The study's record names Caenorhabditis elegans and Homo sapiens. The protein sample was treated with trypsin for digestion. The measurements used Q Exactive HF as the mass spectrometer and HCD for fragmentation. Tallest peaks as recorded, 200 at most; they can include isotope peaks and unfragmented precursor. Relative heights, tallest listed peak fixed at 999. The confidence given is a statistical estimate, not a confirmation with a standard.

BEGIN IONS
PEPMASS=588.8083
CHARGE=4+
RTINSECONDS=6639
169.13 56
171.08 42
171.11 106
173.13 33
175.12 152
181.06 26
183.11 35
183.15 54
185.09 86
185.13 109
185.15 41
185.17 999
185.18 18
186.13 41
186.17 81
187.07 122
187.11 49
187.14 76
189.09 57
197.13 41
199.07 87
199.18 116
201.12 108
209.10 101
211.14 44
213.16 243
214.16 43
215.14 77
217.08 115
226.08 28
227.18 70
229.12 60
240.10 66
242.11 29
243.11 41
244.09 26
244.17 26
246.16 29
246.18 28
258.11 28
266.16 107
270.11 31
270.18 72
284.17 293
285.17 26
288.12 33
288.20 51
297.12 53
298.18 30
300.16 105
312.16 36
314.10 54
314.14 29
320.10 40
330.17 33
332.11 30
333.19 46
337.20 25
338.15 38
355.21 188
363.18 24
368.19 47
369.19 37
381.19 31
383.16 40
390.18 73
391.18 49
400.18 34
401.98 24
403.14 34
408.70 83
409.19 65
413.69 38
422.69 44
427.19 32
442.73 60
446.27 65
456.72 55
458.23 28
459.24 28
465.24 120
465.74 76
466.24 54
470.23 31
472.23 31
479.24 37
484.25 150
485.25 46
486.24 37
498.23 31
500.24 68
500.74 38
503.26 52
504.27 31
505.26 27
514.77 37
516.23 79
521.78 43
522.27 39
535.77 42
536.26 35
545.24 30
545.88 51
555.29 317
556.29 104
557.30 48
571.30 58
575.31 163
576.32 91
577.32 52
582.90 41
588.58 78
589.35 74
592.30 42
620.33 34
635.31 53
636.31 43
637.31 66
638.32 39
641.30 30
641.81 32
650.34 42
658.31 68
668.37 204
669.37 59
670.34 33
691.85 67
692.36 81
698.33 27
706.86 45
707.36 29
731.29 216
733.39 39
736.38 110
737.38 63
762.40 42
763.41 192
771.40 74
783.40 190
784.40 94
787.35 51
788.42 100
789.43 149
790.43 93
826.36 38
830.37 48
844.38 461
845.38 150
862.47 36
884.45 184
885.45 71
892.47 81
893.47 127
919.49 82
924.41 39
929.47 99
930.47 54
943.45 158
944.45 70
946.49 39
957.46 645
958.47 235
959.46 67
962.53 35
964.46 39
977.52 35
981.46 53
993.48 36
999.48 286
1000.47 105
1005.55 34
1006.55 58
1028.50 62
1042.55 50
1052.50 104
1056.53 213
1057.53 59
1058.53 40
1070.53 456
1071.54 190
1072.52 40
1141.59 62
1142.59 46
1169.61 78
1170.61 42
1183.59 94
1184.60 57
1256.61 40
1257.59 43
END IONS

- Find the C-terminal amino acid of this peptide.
  K, lysine.

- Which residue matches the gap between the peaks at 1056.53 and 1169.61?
  The gap is 113.08, which matches leucine or isoleucine (L/I), residue mass 113.08.

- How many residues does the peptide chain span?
  Residue count: 22.

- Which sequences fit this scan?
  LVGEGERSDLLLADTDLAEAHK
Confidence: 99%
Other contenders: nothing close

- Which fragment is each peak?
  y2 +HK = 284.17; y3 +A = 355.21; y4 +E = 484.25; y5 +A = 555.29; y6 +L = 668.37; y7 +D = 783.40; y8 +T = 884.45; y8++ = 442.73; y9 +D = 999.48; y11 +LA = 1183.59; y11++ = 592.30; y20++++ = 535.77; b2 +LV = 213.16; b3 +G = 270.18; b9 = 943.45; b9++ = 472.23; b10 +L = 1056.53; b11 +L = 1169.61; y2-H2O = 266.16; y3-H2O = 337.20; y4-H2O = 466.24; y9-H2O = 981.46; y10-H2O = 1052.50; a2 = 185.17; int GEG-H2O = 226.08; int GEG = 244.09; int LAD = 300.16; int DTD-H2O = 314.10; int TDL = 330.17; int DTD = 332.11; int EAH = 338.15; int ADTD = 403.14; int AEAH = 409.19; a2 isotope = 186.17; b2 isotope = 214.16; y2 isotope = 285.17; y5 isotope = 556.29; y7 isotope = 784.40; y8 isotope = 885.45; b9 isotope = 944.45; b10 isotope = 1057.53; b10 2nd isotope = 1058.53; b11 isotope = 1170.61; y11 isotope = 1184.60
Likely interfering peptide: QNFLPSESAGGVELSAR (3+), giving y1 = 175.12; b2 = 243.11; y2 = 246.16; y3 = 333.19; b3 = 390.18; y4 = 446.27; b4 = 503.26; y5 = 575.31; y8 = 788.42